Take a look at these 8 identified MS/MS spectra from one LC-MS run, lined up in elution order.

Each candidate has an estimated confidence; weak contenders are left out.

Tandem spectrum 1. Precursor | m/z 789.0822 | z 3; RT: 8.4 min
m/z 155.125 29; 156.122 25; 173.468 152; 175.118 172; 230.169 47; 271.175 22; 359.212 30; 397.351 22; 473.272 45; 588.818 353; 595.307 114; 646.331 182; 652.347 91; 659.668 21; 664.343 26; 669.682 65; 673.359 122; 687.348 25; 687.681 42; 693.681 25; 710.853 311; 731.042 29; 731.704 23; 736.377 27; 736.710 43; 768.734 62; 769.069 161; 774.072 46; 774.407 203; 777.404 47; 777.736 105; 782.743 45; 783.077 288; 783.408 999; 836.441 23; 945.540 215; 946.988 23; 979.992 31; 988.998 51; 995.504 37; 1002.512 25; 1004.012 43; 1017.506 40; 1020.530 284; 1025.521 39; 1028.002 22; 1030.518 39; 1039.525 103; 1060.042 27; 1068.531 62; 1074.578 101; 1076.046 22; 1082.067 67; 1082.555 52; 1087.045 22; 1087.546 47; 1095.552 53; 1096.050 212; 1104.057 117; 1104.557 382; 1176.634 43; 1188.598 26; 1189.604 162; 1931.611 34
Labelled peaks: 175.118 y1 | 230.169 tag ion | 271.175 y2-NH3 | 359.212 b1 | 473.272 b4 2+ | 588.818 y11 2+ | 595.307 b6 2+ | 646.331 y12 2+ | 669.682 y16 3+ | 673.359 b7 2+ | 710.853 y13 2+ | 783.077 parent-H2O 3+ | 783.408 parent-NH3 3+ | 836.441 y8 | 945.540 b4 | 946.988 y15 2+ | 979.992 b14-H2O 2+ | 988.998 b14 2+ | 995.504 y16-NH3 2+ | 1002.512 y10-H2O | 1004.012 y16 2+ | 1020.530 y10 | 1030.518 b15-H2O 2+ | 1039.525 b15 2+ | 1074.578 b5 | 1087.045 b16-H2O 2+ | 1087.546 b16-NH3 2+ | 1096.050 b16 2+ | 1176.634 y11 | 1189.604 b6
Candidate sequences:
* (tmt)-ENK(tmt)DEDRPSTTASSTLR, 99%

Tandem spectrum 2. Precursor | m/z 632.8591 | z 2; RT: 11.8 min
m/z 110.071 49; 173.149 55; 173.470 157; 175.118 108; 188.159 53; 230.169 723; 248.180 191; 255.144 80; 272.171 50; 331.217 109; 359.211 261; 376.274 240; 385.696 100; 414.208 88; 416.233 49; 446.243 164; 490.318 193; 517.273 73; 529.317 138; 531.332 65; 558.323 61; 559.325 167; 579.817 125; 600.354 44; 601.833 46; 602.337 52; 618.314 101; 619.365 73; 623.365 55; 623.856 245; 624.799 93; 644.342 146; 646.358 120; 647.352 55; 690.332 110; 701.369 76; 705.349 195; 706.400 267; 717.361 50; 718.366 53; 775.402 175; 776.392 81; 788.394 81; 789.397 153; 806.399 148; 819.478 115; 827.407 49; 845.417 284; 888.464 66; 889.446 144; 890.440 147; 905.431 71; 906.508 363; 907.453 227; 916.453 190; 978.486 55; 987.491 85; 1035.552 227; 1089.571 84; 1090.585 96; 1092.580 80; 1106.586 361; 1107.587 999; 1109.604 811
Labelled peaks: 230.169 tag ion | 331.217 a1 | 359.211 b1 | 376.274 y1 | 446.243 b2 | 490.318 y2 | 531.332 a3 | 559.325 b3 | 602.337 y3-NH3 | 619.365 y3 | 623.856 parent-H2O 2+ | 646.358 b4 | 706.400 y4 | 775.402 b5 | 819.478 y5 | 889.446 b6 | 906.508 y6
Candidate sequences:
* (tmt)-ESLSENK(tmt), 99%

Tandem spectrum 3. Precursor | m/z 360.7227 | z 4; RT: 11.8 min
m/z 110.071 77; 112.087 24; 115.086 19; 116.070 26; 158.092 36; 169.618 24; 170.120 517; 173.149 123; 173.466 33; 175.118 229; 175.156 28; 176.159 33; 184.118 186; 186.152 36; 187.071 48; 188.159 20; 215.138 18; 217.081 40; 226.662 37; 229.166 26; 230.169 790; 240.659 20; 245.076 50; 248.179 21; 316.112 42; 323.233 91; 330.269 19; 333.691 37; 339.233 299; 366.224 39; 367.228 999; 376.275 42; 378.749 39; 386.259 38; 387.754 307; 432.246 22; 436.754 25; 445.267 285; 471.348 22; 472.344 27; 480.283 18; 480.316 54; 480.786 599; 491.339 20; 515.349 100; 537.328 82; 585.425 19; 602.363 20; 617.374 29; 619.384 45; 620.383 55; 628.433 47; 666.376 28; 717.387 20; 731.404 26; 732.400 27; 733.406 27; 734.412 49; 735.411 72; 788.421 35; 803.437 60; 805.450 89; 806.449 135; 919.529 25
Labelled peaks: 110.071 imm(H) | 112.087 imm(R-NH3) | 158.092 y1-NH3 | 175.118 y1 | 184.118 b1 2+ | 187.071 AD internal | 217.081 DE-CO internal | 230.169 tag ion | 240.659 b2 2+ | 245.076 DE internal | 316.112 ADE internal | 323.233 y3 2+ | 333.691 b4 2+ | 339.233 a1 | 367.228 b1 | 378.749 y4-H2O 2+ | 387.754 y4 2+ | 436.754 y5-NH3 2+ | 445.267 y5 2+ | 471.348 LK(tmt) internal | 480.316 b2 | 480.786 y6 2+ | 515.349 y2-NH3 | 537.328 y7 2+ | 628.433 y3-NH3 | 666.376 b4
Candidate sequences:
* (tmt)-HIADELK(tmt)R, 99%

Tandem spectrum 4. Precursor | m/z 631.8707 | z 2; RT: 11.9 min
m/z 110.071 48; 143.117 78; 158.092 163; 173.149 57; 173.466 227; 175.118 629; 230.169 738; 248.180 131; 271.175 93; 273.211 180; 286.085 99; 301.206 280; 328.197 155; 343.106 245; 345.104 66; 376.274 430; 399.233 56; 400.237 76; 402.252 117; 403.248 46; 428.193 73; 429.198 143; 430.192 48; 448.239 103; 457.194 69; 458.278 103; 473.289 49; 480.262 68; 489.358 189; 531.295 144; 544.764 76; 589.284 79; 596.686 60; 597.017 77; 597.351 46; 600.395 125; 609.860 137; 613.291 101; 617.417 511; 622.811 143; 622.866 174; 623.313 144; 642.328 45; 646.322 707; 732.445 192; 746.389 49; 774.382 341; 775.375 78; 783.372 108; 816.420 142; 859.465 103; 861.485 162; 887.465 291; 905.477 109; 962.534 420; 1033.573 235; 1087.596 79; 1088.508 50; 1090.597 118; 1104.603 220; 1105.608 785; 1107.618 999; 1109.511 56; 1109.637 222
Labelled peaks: 230.169 tag ion | 273.211 a1 | 301.206 b1 | 376.274 y1 | 402.252 b2 | 489.358 y2 | 531.295 b3 | 600.395 y3-NH3 | 617.417 y3 | 622.866 parent-H2O 2+ | 646.322 b4 | 732.445 y4 | 746.389 a5 | 774.382 b5 | 859.465 a6 | 861.485 y5 | 887.465 b6 | 962.534 y6
Candidate sequences:
* (tmt)-ATEDQIK(tmt), 99%

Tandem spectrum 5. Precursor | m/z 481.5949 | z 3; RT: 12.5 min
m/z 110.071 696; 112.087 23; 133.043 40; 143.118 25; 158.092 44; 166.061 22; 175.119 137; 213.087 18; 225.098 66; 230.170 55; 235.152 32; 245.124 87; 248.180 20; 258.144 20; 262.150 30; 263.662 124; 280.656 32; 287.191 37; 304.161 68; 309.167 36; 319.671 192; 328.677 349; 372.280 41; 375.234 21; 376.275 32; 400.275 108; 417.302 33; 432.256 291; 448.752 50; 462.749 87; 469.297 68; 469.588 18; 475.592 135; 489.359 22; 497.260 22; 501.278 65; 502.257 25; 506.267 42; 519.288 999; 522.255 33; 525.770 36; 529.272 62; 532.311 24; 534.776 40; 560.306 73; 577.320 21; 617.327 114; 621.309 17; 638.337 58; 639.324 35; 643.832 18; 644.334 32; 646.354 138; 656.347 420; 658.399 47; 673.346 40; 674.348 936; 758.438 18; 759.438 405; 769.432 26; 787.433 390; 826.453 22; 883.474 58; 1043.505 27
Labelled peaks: 110.071 imm(H) | 112.087 imm(R-NH3) | 133.043 imm(C(cam)) | 158.092 y1-NH3 | 175.119 y1 | 225.098 HS internal | 230.170 tag ion | 245.124 y2-NH3 | 258.144 SGL internal | 262.150 y2 | 287.191 b1 | 319.671 y6-H2O 2+ | 328.677 y6 2+ | 372.280 a2 | 375.234 y3 | 400.275 b2 | 432.256 y4 | 462.749 b7 2+ | 475.592 parent-H2O 3+ | 497.260 b8-H2O 2+ | 501.278 y5-H2O | 502.257 y5-NH3 | 506.267 b8 2+ | 519.288 y5 | 522.255 y10 2+ | 525.770 b9-H2O 2+ | 532.311 a3 | 534.776 b9 2+ | 560.306 b3 | 617.327 b4 | 638.337 y6-H2O | 639.324 y6-NH3 | 646.354 a5 | 656.347 y6 | 674.348 b5 | 759.438 a6 | 769.432 y7 | 787.433 b6 | 826.453 y8 | 883.474 y9 | 1043.505 y10
Candidate sequences:
* (tmt)-GLC(cam)GGIHSGLSR, 99%

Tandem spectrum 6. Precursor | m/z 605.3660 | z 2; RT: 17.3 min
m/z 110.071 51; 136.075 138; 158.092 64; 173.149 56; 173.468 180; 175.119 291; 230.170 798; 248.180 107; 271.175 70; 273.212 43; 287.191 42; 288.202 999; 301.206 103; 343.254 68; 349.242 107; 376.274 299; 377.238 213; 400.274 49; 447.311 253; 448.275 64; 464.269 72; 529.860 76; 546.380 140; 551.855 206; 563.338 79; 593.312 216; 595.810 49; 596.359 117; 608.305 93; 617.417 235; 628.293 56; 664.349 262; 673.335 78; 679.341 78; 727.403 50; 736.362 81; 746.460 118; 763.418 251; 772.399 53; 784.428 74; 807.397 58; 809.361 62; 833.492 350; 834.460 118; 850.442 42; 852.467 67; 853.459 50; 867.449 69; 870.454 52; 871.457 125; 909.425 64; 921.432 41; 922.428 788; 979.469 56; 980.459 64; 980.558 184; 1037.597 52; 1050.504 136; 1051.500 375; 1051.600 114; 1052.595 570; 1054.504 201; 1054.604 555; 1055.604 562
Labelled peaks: 230.170 tag ion | 349.242 a1 | 376.274 y1 | 377.238 b1 | 447.311 y2 | 464.269 b2 | 546.380 y3 | 593.312 b3 | 596.359 parent-H2O 2+ | 617.417 y4 | 664.349 b4 | 746.460 y5 | 763.418 b5 | 833.492 y6 | 834.460 b6
Candidate sequences:
* (tmt)-FSEAVAK(tmt), 99%
Probably co-isolated: (tmt)-AFC(cam)AGADLR, charge 2, m/z 605.31; its peaks: 175.119 y1 | 288.202 y2 | 448.275 b2 | 608.305 b3 | 679.341 b4 | 736.362 b5 | 807.397 b6 | 909.425 y8 | 922.428 b7

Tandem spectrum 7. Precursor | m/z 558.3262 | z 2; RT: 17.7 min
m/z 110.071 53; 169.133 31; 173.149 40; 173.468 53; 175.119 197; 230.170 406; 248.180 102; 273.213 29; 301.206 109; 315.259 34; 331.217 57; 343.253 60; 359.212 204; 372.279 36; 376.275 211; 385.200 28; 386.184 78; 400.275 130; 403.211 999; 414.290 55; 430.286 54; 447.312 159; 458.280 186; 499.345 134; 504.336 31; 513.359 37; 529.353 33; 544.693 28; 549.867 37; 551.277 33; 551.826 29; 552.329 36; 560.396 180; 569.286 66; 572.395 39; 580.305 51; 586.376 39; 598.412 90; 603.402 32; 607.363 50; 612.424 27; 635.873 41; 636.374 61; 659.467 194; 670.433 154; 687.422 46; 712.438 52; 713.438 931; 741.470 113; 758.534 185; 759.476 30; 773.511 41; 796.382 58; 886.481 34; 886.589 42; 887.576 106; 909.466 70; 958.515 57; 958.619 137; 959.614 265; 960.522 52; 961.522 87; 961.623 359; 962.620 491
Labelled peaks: 175.119 y1 | 230.170 tag ion | 273.213 a1 | 301.206 b1 | 372.279 a2 | 385.200 y3-H2O | 386.184 y3-NH3 | 400.275 b2 | 403.211 y3 | 499.345 b3 | 598.412 b4 | 713.438 b5
Candidate sequences:
* (tmt)-AVVVDPMR, 98%

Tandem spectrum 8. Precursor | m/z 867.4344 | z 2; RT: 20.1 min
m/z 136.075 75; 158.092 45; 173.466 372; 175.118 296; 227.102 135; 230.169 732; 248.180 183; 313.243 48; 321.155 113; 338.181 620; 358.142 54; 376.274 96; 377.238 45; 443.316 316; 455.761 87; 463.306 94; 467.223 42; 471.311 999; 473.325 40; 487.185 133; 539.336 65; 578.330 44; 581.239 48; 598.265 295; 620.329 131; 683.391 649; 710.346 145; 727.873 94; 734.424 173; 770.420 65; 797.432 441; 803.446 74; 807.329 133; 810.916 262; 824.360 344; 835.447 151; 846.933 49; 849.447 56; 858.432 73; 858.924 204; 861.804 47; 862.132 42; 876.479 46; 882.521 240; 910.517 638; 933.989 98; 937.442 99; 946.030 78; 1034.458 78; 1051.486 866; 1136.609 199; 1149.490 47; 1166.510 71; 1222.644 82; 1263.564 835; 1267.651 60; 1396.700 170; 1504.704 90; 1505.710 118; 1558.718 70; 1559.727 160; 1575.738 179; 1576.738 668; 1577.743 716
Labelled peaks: 136.075 imm(Y) | 158.092 y1-NH3 | 175.118 y1 | 227.102 PE internal | 230.169 tag ion | 321.155 y2-NH3 | 338.181 y2 | 358.142 PEM internal | 443.316 a2 | 455.761 b6 2+ | 467.223 y3 | 471.311 b2 | 487.185 PEME internal | 581.239 y4-NH3 | 598.265 y4 | 683.391 b4 | 797.432 b5 | 807.329 y6-NH3 | 810.916 y11 2+ | 824.360 y6 | 858.432 parent-H2O 2+ | 858.924 parent-NH3 2+ | 882.521 a6 | 910.517 b6 | 937.442 y7 | 1034.458 y8-NH3 | 1051.486 y8 | 1136.609 b8 | 1149.490 y9-NH3 | 1166.510 y9 | 1263.564 y10 | 1267.651 b9 | 1396.700 b10
Candidate sequences:
* (ac)-AK(tmt)PDNLPEMEYR, 99%

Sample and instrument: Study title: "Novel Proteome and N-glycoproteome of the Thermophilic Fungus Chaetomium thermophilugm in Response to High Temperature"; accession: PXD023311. The sample is from Thermochaetoides thermophila. Experimental condition: strain: CGMCC 3.17990; material: mycelium; medium: CCM medium; time: 3 days growth; temperature: 30, 50 and 55 °C mixed in one TMT set; fraction: 6. Peptides were produced with trypsin as the protease. The instrument in this experiment was Q Exactive Plus; ions were fragmented by HCD.